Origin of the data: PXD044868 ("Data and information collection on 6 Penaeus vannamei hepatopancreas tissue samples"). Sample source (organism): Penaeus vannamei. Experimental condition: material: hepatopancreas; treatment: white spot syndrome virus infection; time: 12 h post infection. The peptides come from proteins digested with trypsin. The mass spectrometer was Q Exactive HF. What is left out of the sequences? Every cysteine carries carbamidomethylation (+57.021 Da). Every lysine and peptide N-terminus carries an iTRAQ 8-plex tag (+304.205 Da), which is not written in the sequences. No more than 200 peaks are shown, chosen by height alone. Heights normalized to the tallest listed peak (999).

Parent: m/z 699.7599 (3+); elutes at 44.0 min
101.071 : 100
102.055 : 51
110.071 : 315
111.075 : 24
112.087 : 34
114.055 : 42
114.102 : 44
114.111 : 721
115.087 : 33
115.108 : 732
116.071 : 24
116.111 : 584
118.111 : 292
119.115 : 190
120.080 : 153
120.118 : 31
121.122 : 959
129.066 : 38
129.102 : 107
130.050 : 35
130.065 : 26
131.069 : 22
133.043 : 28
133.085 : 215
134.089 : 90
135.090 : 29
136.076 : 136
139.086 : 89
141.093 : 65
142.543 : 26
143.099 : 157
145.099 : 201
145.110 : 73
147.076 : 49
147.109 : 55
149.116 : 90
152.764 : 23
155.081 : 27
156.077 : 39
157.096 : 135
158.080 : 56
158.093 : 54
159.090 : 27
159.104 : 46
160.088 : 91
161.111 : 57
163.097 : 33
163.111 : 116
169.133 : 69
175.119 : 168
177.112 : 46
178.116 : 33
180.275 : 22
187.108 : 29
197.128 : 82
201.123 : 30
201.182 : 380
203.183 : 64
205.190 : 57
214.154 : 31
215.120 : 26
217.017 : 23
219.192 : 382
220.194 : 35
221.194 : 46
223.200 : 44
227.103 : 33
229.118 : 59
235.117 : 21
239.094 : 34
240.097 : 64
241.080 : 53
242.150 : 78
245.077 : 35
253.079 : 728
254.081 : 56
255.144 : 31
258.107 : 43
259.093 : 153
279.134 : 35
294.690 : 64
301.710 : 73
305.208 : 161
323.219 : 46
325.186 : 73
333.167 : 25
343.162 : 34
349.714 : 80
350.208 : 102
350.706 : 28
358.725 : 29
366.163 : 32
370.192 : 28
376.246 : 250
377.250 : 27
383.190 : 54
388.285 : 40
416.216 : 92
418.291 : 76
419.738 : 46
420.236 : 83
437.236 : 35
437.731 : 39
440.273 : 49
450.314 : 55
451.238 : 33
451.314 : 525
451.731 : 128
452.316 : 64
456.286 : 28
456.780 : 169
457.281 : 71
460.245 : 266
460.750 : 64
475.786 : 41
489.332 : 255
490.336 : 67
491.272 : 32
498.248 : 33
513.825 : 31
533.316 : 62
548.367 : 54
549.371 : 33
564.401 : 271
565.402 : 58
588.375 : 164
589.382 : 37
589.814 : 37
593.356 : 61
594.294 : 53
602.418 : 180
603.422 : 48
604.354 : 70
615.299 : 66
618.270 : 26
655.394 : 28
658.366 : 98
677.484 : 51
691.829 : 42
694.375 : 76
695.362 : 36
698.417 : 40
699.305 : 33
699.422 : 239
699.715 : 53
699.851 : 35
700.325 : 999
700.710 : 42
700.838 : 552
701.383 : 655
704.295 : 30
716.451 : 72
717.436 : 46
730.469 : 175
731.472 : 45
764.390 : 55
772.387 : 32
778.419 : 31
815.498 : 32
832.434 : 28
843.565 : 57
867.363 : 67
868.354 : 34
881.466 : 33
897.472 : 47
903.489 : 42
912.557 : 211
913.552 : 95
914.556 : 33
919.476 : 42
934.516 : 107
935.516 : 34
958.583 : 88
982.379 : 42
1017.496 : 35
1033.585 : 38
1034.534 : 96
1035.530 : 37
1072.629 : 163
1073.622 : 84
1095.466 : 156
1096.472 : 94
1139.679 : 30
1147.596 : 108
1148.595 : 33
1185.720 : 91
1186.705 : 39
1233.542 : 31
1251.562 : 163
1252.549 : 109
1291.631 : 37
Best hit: AILQLN[+0.9840]NLPVQHK [highly likely]
Chemical formula: C81[13C]14H161N25[15N]2O25
Error: +0.5 ppm
Share of listed intensity explained: 36%
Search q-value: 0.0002
Neutral mass: 2096.258 Da
Order not fixed by the main ion series: none
Identified fragments:
101.071: immonium Q
110.071: immonium H
111.075: immonium H isotope
114.102: reporter ion
114.111: reporter ion
115.108: reporter ion
116.111: reporter ion
118.111: reporter ion
119.115: reporter ion
120.118: reporter ion
121.122: reporter ion
294.690: y2++
325.186: int NLP
343.162: int LN[+0.9840]N
350.208: y3-NH3++
350.706: y3-NH3++ isotope
358.725: y3++
376.246: b1
377.250: b1 isotope
451.314: y1
452.316: y1 isotope
456.780: y5++
457.281: y5++ isotope
489.332: b2
490.336: b2 isotope
588.375: y2
589.382: y2 isotope
602.418: b3
603.422: b3 isotope
698.417: y3-H2O
730.469: b4
731.472: b4 isotope
815.498: y4
843.565: b5
912.557: y5
958.583: b6
1072.629: b7
1139.679: y7
1185.720: b8